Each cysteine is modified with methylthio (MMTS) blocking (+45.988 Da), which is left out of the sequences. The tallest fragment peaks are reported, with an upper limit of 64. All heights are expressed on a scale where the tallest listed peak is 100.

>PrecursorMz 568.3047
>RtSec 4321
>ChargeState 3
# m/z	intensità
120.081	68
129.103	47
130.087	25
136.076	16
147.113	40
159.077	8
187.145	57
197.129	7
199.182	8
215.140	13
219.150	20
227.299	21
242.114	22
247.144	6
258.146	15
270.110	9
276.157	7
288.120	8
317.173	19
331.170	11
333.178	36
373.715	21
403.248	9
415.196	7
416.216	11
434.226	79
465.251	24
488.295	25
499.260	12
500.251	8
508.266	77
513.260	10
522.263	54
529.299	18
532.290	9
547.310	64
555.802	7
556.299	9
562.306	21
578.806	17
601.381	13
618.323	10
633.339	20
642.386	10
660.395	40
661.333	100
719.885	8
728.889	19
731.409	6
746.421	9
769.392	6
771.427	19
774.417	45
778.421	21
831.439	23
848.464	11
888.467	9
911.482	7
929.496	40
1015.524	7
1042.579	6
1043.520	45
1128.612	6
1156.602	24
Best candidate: FVREELGTE[-18.0106]LLTGEK 50%; FVREELGT[-18.0106]ELLTGEK 40%
Neutral mass: 1701.892 Da
Fragment ions for the first candidate: 661.333: b5, 434.226: y4, 120.081: imm F, 547.310: y5, 187.145: internal-LT-CO, 522.263: b9++, 129.103: y1-H2O, 1043.520: b9, 774.417: b6, 660.395: y6, 929.496: y9, 147.113: y1, 333.178: y3, 130.087: y1-NH3, 465.251: y9++, 1156.602: b10, 831.439: b7, 562.306: p-H2O+++, 778.421: y14++, 219.150: a2, 633.339: a5, 771.427: y7, 728.889: y13++, 529.299: y5-H2O, 578.806: b10++, 258.146: y2-H2O, 215.140: internal-LT, 331.170: b5++, 416.216: y4-H2O, 513.260: b9-H2O++, 642.386: y6-H2O, 746.421: a6, 270.110: internal-GTE[-18.0106], 532.290: b4, 403.248: b3, 159.077: internal-GT, 288.120: internal-TGE, 719.885: y13-H2O++, 415.196: internal-REE, 1015.524: a9, 197.129: internal-LT-H2O, 276.157: y2, 911.482: y9-H2O, 1042.579: y10, 1128.612: a10, 247.144: b2

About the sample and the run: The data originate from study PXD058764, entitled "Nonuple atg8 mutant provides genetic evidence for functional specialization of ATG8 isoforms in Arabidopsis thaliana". Sample organism: Arabidopsis thaliana. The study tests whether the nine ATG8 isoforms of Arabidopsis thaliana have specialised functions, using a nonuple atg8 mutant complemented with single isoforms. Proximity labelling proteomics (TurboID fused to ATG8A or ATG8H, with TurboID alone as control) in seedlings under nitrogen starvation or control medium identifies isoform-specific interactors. Experimental condition: strain: Col-0; material: seedlings, 7-day-old; extract: streptavidin pull-down of biotinylated proteins, on-bead trypsin digest. The protein sample was treated with trypsin for digestion. Peptides were fragmented with HCD and the spectra were recorded on Orbitrap Exploris 480.